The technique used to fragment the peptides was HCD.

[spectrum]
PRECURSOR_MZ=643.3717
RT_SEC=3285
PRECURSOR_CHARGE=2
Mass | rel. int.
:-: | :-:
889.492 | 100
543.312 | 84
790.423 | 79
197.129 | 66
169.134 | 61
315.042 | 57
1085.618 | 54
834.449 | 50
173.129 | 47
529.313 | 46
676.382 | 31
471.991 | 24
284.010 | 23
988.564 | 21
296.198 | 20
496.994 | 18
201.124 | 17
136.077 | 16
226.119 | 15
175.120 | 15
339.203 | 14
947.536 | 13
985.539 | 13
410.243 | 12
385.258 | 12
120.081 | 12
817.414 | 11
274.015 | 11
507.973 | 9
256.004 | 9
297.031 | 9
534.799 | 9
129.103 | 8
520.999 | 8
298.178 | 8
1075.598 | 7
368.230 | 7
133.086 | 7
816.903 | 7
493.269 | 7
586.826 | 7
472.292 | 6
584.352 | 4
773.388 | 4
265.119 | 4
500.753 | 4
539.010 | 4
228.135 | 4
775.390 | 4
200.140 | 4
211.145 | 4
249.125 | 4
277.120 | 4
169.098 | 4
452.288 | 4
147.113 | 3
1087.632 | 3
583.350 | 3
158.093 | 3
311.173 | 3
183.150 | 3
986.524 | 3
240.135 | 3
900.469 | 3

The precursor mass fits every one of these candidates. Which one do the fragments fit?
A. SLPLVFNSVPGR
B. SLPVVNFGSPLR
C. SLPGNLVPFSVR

Final answer: B, SLPVVNFGSPLR.

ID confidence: firm
Annotation: y8 at 889.492 | y10^2 at 543.312 | y7 at 790.423 | PV internal at 197.129 | PV-CO internal at 169.134 | y10 at 1085.618 | a2 at 173.129 | y5 at 529.313 | y6 at 676.382 | y9 at 988.564 | PVV internal at 296.198 | b2 at 201.124 | y1 at 175.120 | PVVN internal at 410.243 | y3 at 385.258 | Imm-F at 120.081 | y10-NH3^2 at 534.799 | b3 at 298.178 | y3-NH3 at 368.230 | y4 at 472.292 | LP internal at 211.145 | y1-NH3 at 158.093 | LP-CO internal at 183.150